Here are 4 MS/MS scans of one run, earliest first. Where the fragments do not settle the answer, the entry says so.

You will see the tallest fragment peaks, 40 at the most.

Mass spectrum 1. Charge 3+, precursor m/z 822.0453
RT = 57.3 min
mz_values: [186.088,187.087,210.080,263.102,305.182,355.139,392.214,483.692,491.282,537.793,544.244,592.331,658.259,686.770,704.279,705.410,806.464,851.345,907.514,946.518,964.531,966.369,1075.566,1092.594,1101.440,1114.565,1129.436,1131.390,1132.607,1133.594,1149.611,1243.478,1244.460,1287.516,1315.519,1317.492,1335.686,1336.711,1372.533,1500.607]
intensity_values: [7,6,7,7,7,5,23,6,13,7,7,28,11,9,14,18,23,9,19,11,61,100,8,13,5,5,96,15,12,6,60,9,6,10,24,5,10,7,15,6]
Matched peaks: none
Sequence: unidentified

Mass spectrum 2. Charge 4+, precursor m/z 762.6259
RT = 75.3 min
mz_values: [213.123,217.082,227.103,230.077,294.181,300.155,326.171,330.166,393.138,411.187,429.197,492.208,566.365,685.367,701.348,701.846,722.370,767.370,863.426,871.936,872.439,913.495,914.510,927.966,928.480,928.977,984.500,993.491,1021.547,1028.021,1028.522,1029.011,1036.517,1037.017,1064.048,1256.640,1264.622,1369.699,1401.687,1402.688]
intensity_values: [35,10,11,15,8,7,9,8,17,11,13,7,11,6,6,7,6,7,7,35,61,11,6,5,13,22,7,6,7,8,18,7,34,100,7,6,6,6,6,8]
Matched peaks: none
Sequence: not identified

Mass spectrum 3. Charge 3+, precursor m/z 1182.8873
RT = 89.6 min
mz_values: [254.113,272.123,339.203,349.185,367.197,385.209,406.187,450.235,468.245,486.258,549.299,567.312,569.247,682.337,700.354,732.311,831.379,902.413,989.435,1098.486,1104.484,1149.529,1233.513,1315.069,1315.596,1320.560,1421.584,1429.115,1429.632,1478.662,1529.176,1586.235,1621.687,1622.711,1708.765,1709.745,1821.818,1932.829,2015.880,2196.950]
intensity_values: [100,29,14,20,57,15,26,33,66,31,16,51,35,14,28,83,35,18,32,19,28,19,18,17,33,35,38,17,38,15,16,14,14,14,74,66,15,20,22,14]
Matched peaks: y3 +C[Carbamidomethyl]AR at 406.187; y4 +Y at 569.247; y5 +Y at 732.311; y6 +V at 831.379; y7 +A at 902.413; y8 +S at 989.435; y9 +D at 1104.484; y10 +E at 1233.513; y11 +S at 1320.560; y12 +T at 1421.584; y14 +SL at 1621.687; y15 +S at 1708.765; y16 +L at 1821.818; y17-NH3 at 1932.829
Sequence: DKATLTADKSSSTASMQLSSLTSEDSAVYYC[Carbamidomethyl]AR with an M+2 precursor
Reliability: very likely
Close rivals: nothing close
Mods: carbamidomethylation on C31; Matched intensity: 38%; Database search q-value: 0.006; Protein: Anti-dectin-1 15E2 heavy chain (A0A097PUH2)

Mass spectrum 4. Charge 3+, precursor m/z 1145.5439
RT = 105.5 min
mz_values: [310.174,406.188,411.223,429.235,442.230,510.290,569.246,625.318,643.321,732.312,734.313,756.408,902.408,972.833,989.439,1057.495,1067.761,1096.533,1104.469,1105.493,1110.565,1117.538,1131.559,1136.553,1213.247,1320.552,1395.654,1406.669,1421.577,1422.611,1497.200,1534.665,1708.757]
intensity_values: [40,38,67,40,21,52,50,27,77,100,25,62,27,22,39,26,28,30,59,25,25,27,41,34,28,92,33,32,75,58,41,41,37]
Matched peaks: y3 +C[Carbamidomethyl]AR at 406.188; y4 +Y at 569.246; y5 +Y at 732.312; y7 +AV at 902.408; y8 +S at 989.439; y9 +D at 1104.469; y11 +SE at 1320.552; y12 +T at 1421.577; y13 +L at 1534.665; y15 +SS at 1708.757; internal-LTVD at 429.235
Sequence: ATLTVDKSSSTVYMQLSSLTSEDSAVYYC[Carbamidomethyl]AR with an M+1 precursor
Reliability: very likely
Close rivals: nothing close
Mods: carbamidomethylation on C29; Matched intensity: 42%; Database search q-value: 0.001; Protein: B cell antigen receptor (A2N1N0)

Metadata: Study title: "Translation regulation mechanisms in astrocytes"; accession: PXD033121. Source species: Mus musculus. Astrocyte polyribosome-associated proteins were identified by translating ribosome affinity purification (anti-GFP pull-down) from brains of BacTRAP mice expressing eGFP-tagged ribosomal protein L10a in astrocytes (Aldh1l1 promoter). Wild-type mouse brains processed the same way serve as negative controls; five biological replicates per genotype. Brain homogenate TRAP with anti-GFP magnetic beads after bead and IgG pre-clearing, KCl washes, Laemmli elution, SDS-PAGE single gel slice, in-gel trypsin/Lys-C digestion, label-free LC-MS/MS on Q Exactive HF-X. Enzyme used for proteolysis: trypsin. Fragmentation was done with HCD.